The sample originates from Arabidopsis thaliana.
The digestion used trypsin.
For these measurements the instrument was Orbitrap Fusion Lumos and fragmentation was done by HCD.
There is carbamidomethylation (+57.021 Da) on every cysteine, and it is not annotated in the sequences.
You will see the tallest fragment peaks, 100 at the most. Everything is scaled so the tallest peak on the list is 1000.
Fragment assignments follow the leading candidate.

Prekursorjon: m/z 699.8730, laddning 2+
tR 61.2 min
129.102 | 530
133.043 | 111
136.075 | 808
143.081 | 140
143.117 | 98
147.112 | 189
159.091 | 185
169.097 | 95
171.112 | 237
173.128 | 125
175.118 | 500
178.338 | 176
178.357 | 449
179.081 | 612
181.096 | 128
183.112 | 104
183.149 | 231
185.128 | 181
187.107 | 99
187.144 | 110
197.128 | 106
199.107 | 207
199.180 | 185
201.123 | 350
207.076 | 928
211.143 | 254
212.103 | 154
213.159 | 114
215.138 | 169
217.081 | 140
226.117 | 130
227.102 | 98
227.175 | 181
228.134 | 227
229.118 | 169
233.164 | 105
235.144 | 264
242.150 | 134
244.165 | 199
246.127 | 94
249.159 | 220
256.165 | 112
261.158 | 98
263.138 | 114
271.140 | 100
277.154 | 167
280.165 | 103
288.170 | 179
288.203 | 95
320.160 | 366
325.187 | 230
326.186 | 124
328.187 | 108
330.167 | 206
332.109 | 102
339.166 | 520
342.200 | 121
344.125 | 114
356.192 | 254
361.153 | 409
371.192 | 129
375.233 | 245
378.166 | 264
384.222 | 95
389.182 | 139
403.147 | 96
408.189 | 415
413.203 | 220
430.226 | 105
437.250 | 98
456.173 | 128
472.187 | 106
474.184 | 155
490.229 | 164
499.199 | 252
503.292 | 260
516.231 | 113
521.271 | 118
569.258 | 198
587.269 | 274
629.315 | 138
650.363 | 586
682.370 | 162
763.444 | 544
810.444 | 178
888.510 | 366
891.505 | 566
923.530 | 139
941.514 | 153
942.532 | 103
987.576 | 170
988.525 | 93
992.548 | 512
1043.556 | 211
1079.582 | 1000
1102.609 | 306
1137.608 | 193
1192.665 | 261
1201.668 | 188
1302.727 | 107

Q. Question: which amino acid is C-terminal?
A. That is arginine (R).

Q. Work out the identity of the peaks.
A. 175.118 [y1 +R], 288.203 [y2 +I], 375.233 [y3 +S], 503.292 [y4 +Q], 650.363 [y5 +F], 763.444 [y6 +L], 891.505 [y7 +Q], 992.548 [y8 +T], 1079.582 [y9 +S], 1192.665 [y10 +L], 207.076 [b1 +[+43.0058]-Y], 320.160 [b2 +L], 437.250 [y7-18^2], 389.182 [b3-18], 490.229 [b4-18], 179.081 [a1], 430.226 [int. LSTQ], 136.075 [immonium Y]

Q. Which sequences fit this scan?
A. [+43.0058]-YLSTQLFQSIR
Match confidence: very likely
Close rivals: none

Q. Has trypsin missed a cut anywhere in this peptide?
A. Zero.

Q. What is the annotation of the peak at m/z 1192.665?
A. m/z 1192.665 is due to y10, that is, the last 10 residues (LSTQLFQSIR), charge 1+.